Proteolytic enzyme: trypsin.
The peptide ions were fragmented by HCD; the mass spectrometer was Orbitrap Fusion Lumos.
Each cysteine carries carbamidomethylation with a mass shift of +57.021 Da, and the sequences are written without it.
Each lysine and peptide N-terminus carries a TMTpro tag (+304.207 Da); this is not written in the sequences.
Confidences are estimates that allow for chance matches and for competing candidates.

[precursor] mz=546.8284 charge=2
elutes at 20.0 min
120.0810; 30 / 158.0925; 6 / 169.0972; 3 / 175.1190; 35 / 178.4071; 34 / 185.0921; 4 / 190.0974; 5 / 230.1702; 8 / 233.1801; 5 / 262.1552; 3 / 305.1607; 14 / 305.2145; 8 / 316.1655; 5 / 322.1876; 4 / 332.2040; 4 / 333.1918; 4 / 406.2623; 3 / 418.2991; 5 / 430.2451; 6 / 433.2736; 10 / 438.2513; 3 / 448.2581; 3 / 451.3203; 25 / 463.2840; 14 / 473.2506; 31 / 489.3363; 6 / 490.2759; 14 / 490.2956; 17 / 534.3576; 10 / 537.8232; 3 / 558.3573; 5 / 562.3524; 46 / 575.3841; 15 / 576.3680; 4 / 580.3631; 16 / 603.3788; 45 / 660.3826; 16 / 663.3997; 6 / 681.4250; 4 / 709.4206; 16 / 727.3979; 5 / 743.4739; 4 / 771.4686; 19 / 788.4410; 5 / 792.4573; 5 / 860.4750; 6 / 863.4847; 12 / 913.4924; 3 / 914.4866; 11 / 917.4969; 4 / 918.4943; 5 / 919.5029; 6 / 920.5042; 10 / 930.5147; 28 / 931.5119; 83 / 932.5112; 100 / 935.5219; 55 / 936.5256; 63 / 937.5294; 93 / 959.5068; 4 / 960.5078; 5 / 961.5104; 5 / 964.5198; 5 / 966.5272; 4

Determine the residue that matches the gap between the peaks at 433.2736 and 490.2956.
Here the gap is 57.0220, a match for glycine (G) with its residue mass of 57.0215.

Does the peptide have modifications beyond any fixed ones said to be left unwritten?
Nope.

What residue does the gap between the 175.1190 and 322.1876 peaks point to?
Gap of 147.0686 observed, consistent with residue mass 147.0684 for phenylalanine (F).

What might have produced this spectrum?
QGLPAFR, 98%

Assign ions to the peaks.
175.1190: y1
322.1876: y2
490.2759: y4
660.3826: y6
433.2736: b1
490.2956: b2
603.3788: b3
771.4686: b5
158.0925: y1-NH3
305.1607: y2-NH3
473.2506: y4-NH3
575.3841: a3
743.4739: a5
537.8232: precursor-H2O²⁺
316.1655: PAF internal
120.0810: Imm-F
305.2145: tag ion

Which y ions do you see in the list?
y1, y2, y4 and y6.

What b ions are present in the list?
b1, b2, b3 and b5.

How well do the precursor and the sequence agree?
Expected m/z 546.8279; deviation +0.9 ppm.

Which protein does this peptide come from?
Cartilage-associated protein (CRTAP, O75718), residues 124 to 130; it is shared, with other genes numbering 1.